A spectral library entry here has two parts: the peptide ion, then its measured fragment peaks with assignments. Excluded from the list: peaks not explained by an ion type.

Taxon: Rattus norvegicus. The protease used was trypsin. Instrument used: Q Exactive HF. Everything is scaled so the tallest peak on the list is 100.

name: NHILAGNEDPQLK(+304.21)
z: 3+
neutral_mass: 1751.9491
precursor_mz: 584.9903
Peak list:
110.071(45%) = H immonium
172.072(3%) = GN internal
198.124(9%) = PQ-28 internal
226.119(40%) = PQ internal
235.082(19%) = b_2-17
252.109(67%) = b_2
305.214(12%) = whole tag
339.203(4%) = PQL internal
347.183(5%) = b_3-18
348.167(8%) = b_3-17
365.193(57%) = b_3
451.320(100%) = y_1
461.250(5%) = b_4-17
478.277(26%) = b_4
532.287(4%) = b_5-17
549.314(20%) = b_5
564.404(79%) = y_2
606.335(10%) = b_6
674.452(10%) = y_3-18
675.436(24%) = y_3-17
692.388(3%) = a_7
692.463(18%) = y_3
720.379(15%) = b_7
772.489(21%) = y_4-17
789.515(43%) = y_4
832.394(3%) = b_8-17
849.422(6%) = b_8
947.422(9%) = b_9-17
964.448(29%) = b_9
Probability correct: 0.99

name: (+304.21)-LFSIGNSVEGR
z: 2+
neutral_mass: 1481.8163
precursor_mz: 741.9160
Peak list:
112.087(1%) = R-17 immonium
120.081(5%) = F immonium
158.092(3%) = y_1-17
175.119(7%) = y_1
215.114(1%) = y_2-17
232.140(11%) = y_2
305.214(6%) = whole tag
361.183(1%) = y_3
390.304(5%) = a_1
418.298(10%) = b_1
460.251(2%) = y_4
547.284(2%) = y_5
565.367(5%) = b_2
634.389(1%) = b_3-18
644.300(2%) = y_6-17
652.399(6%) = b_3
661.327(1%) = y_6
718.348(5%) = y_7
732.911(3%) = precursor-18(2+)
747.473(1%) = b_4-18
765.483(4%) = b_4
822.505(4%) = b_5
831.432(4%) = y_8
918.463(8%) = y_9
936.548(3%) = b_6
1005.570(2%) = b_7-18
1023.580(6%) = b_7
1065.533(17%) = y_10
1122.649(1%) = b_8
1251.684(3%) = b_9
1482.824(100%) = precursor
Probability correct: 0.99